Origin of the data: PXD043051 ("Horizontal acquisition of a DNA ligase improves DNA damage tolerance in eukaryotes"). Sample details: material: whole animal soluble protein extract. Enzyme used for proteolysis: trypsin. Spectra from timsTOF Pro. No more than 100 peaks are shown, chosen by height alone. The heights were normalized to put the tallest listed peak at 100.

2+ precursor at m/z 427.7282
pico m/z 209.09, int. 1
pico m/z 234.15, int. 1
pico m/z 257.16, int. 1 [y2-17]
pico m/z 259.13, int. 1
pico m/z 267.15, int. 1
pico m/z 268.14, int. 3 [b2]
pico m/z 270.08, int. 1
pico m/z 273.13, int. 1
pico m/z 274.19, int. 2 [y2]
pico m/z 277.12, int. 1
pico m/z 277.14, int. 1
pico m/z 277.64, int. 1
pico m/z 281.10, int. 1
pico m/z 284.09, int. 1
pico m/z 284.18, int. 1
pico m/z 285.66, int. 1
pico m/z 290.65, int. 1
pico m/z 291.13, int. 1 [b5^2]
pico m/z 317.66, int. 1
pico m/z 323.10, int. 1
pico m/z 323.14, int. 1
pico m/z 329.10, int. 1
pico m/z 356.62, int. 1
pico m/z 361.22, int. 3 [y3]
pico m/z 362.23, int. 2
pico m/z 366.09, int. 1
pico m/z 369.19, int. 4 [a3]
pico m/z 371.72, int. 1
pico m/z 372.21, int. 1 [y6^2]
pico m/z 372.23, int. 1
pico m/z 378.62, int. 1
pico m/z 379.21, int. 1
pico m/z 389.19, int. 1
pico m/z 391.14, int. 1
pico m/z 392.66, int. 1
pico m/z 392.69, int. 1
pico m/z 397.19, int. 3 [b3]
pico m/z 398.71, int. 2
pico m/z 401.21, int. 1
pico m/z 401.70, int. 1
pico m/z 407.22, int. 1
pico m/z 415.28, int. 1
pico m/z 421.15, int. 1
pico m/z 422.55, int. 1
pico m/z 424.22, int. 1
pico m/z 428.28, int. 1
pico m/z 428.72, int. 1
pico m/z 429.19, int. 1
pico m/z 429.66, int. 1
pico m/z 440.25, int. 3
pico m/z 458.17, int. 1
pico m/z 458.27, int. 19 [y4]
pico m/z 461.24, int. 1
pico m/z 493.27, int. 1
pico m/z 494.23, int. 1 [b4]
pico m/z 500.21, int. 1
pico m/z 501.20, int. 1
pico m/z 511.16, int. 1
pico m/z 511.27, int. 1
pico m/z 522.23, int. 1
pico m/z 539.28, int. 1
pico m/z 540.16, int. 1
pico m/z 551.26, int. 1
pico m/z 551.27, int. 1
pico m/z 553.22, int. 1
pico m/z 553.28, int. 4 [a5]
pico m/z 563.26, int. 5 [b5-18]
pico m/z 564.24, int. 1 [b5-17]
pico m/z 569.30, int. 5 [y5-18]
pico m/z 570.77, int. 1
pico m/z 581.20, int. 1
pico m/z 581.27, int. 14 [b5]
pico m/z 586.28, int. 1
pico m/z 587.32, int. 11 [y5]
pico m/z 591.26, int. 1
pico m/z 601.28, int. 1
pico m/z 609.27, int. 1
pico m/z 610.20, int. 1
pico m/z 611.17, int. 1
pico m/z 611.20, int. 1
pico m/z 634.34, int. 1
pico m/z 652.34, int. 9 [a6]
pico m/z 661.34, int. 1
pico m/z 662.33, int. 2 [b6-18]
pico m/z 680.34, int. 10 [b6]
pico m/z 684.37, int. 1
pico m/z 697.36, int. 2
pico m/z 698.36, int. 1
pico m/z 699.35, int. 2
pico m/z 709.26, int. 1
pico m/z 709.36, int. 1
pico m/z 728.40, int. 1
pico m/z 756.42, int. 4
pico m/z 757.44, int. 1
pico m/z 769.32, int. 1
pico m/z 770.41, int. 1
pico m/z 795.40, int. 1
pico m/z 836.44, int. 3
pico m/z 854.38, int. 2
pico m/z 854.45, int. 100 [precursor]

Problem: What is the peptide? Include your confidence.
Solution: [Gln->pyro-Glu]-QREPSVR (prob. 0.99)

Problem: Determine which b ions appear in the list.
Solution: b2, b3, b4, b5 and b6.